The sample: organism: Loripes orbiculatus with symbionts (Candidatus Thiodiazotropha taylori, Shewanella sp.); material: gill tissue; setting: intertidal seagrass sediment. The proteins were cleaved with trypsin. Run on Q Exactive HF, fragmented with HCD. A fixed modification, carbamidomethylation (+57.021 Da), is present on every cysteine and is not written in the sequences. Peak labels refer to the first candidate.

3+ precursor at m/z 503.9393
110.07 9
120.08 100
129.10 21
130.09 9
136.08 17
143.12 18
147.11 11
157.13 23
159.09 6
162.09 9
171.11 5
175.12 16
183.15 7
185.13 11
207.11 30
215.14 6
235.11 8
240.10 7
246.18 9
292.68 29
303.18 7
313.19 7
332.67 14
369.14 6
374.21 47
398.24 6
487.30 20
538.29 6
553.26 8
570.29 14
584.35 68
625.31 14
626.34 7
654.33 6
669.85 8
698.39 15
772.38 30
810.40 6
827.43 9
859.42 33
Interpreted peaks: y1 = 175.12, y2 = 303.18, y3 = 374.21, y4 = 487.30, y5 = 584.35, y5++ = 292.68, y6 = 698.39, y7 = 827.43, b2 = 185.13, b3 = 313.19, b5 = 570.29, y7-NH3 = 810.40, y11-H2O++ = 654.33, b5-NH3 = 553.26, a2 = 157.13
Best hit: ALQQEIENPLAQR [high]
Formula: C64H108N20O22 | Calculated mass: 1508.7947 Da | Bond coverage: 10 of 12 | Order not shown by the fragments: A1-L2, Q4-E5